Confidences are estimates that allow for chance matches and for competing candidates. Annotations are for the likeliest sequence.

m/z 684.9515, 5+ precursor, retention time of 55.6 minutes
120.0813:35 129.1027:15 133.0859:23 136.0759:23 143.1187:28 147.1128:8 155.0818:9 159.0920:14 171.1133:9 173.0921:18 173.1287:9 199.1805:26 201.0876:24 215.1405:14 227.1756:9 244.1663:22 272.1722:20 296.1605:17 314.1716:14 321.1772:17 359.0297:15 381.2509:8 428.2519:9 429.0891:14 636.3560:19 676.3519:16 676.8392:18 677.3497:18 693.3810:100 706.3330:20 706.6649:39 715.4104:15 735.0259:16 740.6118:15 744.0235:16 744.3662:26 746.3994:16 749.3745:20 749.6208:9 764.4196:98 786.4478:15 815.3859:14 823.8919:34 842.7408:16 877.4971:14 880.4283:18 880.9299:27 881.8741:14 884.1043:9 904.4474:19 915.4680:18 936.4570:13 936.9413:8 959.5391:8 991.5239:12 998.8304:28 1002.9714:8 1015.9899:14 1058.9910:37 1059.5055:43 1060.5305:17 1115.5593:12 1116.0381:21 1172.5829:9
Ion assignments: {"147.1128": "y1", "321.1772": "y3", "636.3560": "y6", "693.3810": "y7", "764.4196": "y8", "877.4971": "y9", "201.0876": "b2", "314.1716": "b3", "706.3330": "b14 2+", "129.1027": "y1-H2O", "676.3519": "y7-NH3", "746.3994": "y8-H2O", "296.1605": "b3-H2O", "173.0921": "a2", "120.0813": "Imm-F", "677.3497": "y7-NH3 iso1"}
Best hit: EALLSSAVDHGSDEVKFRQDLMNIAGTTLSSK via the M+1 peak (0.90)
Modified residues: none; Chemical formula: C145H239N41O52S; Calculated monoisotopic mass: 3418.7038 Da; Explained intensity: 35%; Bonds covered: 9 of 31; From protein: T-complex protein 1 subunit beta (CCT2, P78371); Protein's organism: Homo sapiens; Order not fixed by the main ion series: E1-A2, L4-E14, V15-N23, T27-L29

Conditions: The sample was prepared from Homo sapiens. Protein cleavage by trypsin. The experiment used HCD for fragmentation.